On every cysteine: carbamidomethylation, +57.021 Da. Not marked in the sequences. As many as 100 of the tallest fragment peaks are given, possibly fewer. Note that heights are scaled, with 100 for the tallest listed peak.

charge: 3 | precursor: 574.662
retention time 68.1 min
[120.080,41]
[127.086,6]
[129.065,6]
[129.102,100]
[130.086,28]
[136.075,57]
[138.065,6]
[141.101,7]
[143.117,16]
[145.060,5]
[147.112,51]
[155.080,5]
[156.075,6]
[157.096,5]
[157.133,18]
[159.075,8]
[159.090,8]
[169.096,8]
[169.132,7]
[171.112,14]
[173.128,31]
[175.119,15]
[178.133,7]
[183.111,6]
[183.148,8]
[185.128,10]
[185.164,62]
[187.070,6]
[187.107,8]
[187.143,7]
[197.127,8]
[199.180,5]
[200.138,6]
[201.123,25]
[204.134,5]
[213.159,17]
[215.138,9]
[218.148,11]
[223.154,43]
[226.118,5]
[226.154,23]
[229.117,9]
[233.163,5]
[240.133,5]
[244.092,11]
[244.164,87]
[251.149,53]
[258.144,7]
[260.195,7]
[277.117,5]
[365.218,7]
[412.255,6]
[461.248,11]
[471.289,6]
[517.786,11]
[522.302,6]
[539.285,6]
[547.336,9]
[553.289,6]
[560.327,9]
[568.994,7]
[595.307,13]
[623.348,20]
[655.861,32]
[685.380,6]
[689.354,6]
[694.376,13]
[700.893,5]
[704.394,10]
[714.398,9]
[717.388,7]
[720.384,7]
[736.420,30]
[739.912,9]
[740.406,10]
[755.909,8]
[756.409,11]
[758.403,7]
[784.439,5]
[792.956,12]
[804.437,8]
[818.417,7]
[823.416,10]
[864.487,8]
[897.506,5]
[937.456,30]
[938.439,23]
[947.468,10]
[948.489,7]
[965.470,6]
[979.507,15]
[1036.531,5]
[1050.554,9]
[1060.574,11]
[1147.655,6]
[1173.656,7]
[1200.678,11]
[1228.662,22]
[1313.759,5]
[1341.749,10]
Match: HLTEQGVRLLYPAPK (prob. 99%)
Theoretical neutral mass: 1720.9624 Da
Intensity explained: 40%
Bond coverage: 9 of 14
Precursor neutral mass: 1720.964 Da
Annotated peaks: y1-H2O 129.102, y2 244.164, immonium Y 136.075, b2 251.149, y1 147.112, a2 223.154, b11^2 655.861, y13^2 736.420, y1-NH3 130.086, y2-H2O 226.154, y14^2 792.956, b9^2 517.786, b8^2 461.248, b12^2 704.394, b13^2 739.912, y4 412.255, b10 1147.655, y14-NH3^2 784.439

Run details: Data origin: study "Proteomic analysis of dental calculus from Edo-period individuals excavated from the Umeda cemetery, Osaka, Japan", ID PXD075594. Digestion was done with trypsin. Run on Q Exactive Plus, fragmented with HCD.